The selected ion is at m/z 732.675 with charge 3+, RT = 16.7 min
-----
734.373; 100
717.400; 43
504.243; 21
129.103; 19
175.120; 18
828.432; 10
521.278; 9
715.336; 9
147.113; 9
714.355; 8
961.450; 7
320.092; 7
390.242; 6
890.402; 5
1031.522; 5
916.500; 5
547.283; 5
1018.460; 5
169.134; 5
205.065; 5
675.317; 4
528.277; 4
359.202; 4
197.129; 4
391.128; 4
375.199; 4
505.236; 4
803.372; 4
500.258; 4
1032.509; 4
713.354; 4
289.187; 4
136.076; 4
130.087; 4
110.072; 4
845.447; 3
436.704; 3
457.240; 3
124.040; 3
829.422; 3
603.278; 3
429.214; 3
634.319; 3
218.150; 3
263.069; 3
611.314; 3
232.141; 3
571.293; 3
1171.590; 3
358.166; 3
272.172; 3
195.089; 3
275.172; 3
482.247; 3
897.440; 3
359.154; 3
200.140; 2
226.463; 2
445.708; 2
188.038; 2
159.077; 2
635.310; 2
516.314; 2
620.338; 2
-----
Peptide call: KAQEAM[Oxidation]QSAGMDSQPVMTAAK (99%)
Mods: oxidation on M6
Molecular formula: C88H150N26O33S3
Calculated monoisotopic mass: 2195.0021 Da
Share of listed intensity explained: 44%
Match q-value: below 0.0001
Neutral mass: 2195.003 Da
Assigned peaks: 717.400: y7 | 504.243: y5-17 | 129.103: y1-18 | 828.432: y8-17 | 521.278: y5 | 147.113: y1 | 961.450: b9 | 390.242: y4 | 890.402: b8 | 1018.460: b10 | 675.317: b6 | 528.277: b5 | 359.202: y7^2 | 391.128: internal GMDS | 803.372: b7 | 500.258: internal PVMTA | 289.187: y3 | 130.087: y1-17 | 845.447: y8 | 436.704: b8-18^2 | 457.240: b4 | 218.150: y2 | 611.314: b6-64 | 571.293: internal PVMTAA | 897.440: b9-64 | 200.140: b2 | 445.708: b8^2 | 620.338: y6

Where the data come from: Digestion of the proteins employed trypsin. How were the ions fragmented? By HCD.